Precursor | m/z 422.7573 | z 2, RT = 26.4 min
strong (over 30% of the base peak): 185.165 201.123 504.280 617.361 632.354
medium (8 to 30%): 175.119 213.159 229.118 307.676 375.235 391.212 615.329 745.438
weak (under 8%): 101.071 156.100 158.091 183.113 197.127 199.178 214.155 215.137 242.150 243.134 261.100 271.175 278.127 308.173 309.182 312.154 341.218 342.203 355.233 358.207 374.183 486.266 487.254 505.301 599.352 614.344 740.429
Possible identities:
1) VIQILCR, probability 0.99
Cleavages seen: 6 of 6 | Organism: Akkermansia muciniphila
Ion assignments: 632.354: y5 | 185.165: a2 | 391.212: y3 | 615.329: y5-NH3 | 175.119: y1 | 745.438: y6 | 213.159: b2 | 278.127: y2 | 101.071: Imm-Q | 341.218: b3 | 158.091: y1-NH3 | 374.183: y3-NH3 | 261.100: y2-NH3 | 355.233: int IQI

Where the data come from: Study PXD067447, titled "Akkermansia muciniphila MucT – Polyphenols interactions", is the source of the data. Sample organism: Akkermansia muciniphila ATCC BAA-835. Conditions of this sample: strain: MucT (ATCC BAA-835); material: cells; medium: basal medium; treatment: vehicle control; time: 21 h. The proteins underwent trypsin digestion. Tandem mass spectra were obtained on Orbitrap Exploris 480 by means of HCD fragmentation.